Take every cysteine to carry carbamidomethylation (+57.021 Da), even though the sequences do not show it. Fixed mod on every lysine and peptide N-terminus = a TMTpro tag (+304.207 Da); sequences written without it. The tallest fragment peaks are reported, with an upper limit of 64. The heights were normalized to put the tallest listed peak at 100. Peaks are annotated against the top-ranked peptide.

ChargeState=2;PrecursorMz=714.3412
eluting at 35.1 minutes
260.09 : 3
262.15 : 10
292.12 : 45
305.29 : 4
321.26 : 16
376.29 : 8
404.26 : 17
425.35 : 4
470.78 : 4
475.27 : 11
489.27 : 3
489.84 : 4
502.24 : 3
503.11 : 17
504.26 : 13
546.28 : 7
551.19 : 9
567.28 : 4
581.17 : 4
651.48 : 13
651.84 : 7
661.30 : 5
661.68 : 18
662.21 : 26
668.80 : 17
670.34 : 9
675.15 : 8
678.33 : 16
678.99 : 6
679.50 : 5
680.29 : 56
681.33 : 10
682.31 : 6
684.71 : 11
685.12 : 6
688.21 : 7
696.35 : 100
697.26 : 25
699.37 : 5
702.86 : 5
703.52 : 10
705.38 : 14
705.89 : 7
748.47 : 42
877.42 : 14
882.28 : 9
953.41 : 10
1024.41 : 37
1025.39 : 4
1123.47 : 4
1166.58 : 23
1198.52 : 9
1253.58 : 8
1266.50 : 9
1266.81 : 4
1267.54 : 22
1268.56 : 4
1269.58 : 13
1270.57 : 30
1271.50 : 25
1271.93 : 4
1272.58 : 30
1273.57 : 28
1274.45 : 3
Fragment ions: 262.15 y(2) | 376.29 a(1) | 404.26 b(1) | 475.27 b(2) | 546.28 b(3) | 551.19 y(4) | 662.21 y(5)-H2O | 680.29 y(5) | 681.33 y(5) isotope | 705.38 parent-H2O^2 | 748.47 b(5) | 877.42 b(6) | 882.28 y(7) | 953.41 y(8) | 1024.41 y(9) | 1025.39 y(9) isotope | 1166.58 b(8) | 1253.58 b(9)
Sequences that fit:
  VAASDECESR: high, 99%
Modifications: only the fixed ones; Elemental formula: C50[13C]7H95N15[15N]2O23S; Monoisotopic mass: 1426.6683 Da; Explained intensity: 35%; Bond coverage: 7 of 9; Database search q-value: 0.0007; Order not shown by the fragments: S4-D5, C7-E8

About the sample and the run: The sample comes from Streptomyces formicae. Conditions of this sample: material: whole-cell biomass; medium: SFM agar; time: 5 days growth. Protein cleavage by trypsin. The fragmentation method was CID, and the measurements were made on Orbitrap Eclipse. The fragment scans are low resolution (about ±0.5 m/z).